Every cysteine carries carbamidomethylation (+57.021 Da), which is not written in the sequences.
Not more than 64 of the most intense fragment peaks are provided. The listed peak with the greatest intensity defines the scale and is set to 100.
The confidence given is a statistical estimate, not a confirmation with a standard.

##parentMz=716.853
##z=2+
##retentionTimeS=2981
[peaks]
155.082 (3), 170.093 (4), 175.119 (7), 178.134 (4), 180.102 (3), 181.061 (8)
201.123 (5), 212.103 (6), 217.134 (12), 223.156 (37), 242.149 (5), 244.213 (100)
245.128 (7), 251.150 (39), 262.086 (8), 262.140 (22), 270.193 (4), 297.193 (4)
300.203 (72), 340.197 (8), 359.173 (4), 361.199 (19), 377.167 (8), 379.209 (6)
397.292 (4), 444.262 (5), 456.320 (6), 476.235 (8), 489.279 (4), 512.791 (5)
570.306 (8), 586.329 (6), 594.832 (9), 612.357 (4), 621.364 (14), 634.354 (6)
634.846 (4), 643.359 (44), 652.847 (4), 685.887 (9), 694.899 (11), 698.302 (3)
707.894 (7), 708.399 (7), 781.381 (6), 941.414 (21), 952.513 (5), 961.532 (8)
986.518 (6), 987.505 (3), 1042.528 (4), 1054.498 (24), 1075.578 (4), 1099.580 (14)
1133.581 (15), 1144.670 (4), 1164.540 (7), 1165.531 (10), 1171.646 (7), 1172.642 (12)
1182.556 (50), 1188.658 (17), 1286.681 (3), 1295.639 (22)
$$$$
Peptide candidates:
1. HLQICYEINSR (99%)
Mods: only the fixed ones
Theoretical neutral mass: 1431.6929 Da
Explained intensity: 31%
Bonds covered: 7 of 10
Neutral mass: 1431.691 Da
Order taken from the database: Y6-E7, I8-S10
Identified fragments: y1 (175.119), y4 (489.279), y6 (781.381), y7 (941.414), y8 (1054.498), y9 (1182.556), y10 (1295.639), b2 (251.150), b3 (379.209), y9-18 (1164.540), y9-17 (1165.531), b3-18 (361.199), a2 (223.156)

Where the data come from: Sample organism: Entamoeba histolytica HM-1:IMSS. Experimental condition: strain: HM-1:IMSS; material: trophozoites; genotype: empty vector (pEhEx-HA mock); treatment: DSP crosslinking; medium: BIS medium; extract: anti-HA co-immunoprecipitation eluate. Protein cleavage by trypsin. The mass spectrometer used for acquisition was Orbitrap Fusion Lumos.